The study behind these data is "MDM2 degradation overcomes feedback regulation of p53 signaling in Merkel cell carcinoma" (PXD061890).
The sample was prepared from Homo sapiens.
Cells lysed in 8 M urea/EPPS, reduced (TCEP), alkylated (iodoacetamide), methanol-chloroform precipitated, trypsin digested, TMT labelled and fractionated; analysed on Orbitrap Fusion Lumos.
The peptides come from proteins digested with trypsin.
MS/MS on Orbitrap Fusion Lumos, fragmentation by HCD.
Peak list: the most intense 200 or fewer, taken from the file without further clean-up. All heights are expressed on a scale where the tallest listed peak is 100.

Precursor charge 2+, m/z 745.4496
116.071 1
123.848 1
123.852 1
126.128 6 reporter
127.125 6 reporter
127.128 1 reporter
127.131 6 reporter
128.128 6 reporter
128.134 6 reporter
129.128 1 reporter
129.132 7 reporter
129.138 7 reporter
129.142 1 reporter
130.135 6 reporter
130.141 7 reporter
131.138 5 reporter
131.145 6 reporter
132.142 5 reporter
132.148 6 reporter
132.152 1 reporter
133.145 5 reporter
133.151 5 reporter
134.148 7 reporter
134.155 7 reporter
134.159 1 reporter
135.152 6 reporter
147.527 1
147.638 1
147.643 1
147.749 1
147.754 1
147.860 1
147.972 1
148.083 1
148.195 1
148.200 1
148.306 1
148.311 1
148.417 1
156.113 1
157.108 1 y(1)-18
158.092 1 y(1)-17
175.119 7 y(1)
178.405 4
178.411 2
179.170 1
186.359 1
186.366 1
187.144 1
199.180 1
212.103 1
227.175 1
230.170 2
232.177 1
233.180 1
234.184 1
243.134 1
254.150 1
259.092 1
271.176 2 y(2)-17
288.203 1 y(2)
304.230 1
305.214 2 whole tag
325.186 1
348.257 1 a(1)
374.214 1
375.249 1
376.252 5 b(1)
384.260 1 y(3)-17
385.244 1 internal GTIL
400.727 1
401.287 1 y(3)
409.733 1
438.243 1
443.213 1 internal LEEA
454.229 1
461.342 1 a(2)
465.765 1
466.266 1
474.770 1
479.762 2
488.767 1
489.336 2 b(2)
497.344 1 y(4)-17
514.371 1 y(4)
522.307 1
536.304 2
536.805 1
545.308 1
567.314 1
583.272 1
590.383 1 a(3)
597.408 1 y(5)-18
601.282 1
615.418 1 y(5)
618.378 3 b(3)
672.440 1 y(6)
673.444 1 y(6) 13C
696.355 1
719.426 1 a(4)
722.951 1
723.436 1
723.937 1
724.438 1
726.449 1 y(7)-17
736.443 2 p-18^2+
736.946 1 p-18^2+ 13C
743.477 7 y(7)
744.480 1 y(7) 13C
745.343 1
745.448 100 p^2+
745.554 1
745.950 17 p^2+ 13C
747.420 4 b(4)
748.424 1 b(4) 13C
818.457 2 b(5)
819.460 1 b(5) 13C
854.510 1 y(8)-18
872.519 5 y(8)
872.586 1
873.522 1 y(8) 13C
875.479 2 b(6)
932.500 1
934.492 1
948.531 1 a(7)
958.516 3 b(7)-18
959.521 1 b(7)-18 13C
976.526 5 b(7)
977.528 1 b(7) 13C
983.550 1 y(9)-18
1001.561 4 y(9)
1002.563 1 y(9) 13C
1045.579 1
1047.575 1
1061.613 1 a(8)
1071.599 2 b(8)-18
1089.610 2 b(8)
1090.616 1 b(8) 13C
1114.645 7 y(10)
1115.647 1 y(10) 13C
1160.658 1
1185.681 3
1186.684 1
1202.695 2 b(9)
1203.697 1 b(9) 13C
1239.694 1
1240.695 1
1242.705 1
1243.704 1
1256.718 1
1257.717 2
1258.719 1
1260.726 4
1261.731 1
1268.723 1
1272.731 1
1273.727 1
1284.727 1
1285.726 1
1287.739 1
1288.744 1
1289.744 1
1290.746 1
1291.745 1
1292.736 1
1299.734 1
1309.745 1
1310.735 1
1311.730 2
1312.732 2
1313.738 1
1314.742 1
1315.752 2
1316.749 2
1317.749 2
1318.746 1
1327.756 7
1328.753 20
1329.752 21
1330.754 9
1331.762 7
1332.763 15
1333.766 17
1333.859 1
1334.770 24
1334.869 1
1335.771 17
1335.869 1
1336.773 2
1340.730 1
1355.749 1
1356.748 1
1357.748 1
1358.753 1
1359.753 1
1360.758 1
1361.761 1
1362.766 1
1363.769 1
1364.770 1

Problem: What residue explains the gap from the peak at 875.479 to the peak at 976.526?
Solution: The two peaks differ by 101.047; this matches threonine (T), residue mass 101.048.

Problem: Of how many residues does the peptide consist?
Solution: Its length is 11 residues.

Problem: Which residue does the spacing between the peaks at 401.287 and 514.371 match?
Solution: The gap is 113.084, which matches leucine or isoleucine (L/I), residue mass 113.084.

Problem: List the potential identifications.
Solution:
- [+304.2071]-ALEEAGTILLR (confidence 0.99)

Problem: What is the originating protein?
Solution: tRNA endonuclease ANKZF1 (ANKZF1, Q9H8Y5), residues 287 to 297.